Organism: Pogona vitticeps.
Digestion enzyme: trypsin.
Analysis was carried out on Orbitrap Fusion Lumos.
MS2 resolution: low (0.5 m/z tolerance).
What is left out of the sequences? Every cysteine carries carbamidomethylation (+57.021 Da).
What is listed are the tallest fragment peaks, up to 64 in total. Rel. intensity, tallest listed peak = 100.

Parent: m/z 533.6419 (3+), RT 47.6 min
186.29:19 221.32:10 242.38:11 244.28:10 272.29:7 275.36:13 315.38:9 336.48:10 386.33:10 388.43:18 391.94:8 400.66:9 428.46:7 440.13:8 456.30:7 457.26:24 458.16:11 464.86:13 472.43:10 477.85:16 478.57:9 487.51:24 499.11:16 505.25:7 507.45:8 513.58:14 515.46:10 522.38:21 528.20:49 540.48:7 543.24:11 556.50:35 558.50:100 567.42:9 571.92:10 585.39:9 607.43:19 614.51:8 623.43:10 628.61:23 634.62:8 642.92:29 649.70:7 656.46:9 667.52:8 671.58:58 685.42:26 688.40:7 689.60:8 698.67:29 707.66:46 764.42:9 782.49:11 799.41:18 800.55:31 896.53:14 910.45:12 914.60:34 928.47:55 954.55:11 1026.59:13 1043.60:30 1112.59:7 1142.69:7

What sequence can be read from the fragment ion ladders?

The precursor appears at m/z 533.6419 with charge 3+; its neutral mass is 1597.904 Da.

y series | from C-terminus | start H2O + H+ (19.018):
y2 275.36: +256.34 = a gap consistent with K/Q + K/Q
y3 388.43: +113.07 = L/I
y4 487.51: +99.08 = V
y5 558.50: +70.99 = A
y6 671.58: +113.08 = L/I
y7 800.55: +128.97 = E
y8 914.60: +114.05 = N
y9 1043.60: +129.00 = E
y10 1142.69: +99.09 = V
MH+ exceeds the last y ion by 456.22, corresponding to a stretch of undetermined residues

b fragments, read from the N-terminus, starting with one proton (1.007):
b 315.38: +314.37 = a gap that may be K/Q + W (this step gives no order)
b 386.33: +70.95 = A
b 457.26: +70.93 = A
b 685.42: +228.16 = a gap that may be D + L/I, or E + V, or M + P, or N + N (this step gives no order)
b 799.41: +113.99 = N
b 928.47: +129.06 = E
b 1112.59: +184.12 = a gap that may be A + L/I, or P + S (this step gives no order)

Result: (314.37 Da)AAVENELAVL(256.34 Da), incomplete where a mass is shown. L = Leu or Ile.

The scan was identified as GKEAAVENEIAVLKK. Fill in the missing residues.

The gap of 314.37 is GKE, calculated 314.159.
The gap of 256.34 is KK, calculated 256.190.
The peptide's calculated mass is 1597.904 Da.

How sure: 0.99
Marked peaks: [(244.28, "y4^2"), (275.36, "y2"), (315.38, "b3"), (336.48, "y6^2"), (386.33, "b4"), (388.43, "y3"), (400.66, "b8^2 or y7^2"), (457.26, "b5"), (464.86, "b9^2"), (487.51, "y4"), (522.38, "y9^2"), (540.48, "y5-H2O"), (556.50, "b6 or b11^2"), (558.50, "y5"), (571.92, "y10^2"), (607.43, "y11^2"), (642.92, "y12^2"), (671.58, "y6"), (685.42, "b7"), (707.66, "y13^2"), (799.41, "b8"), (800.55, "y7"), (910.45, "b9-H2O"), (914.60, "y8"), (928.47, "b9"), (1043.60, "y9"), (1112.59, "b11"), (1142.69, "y10")]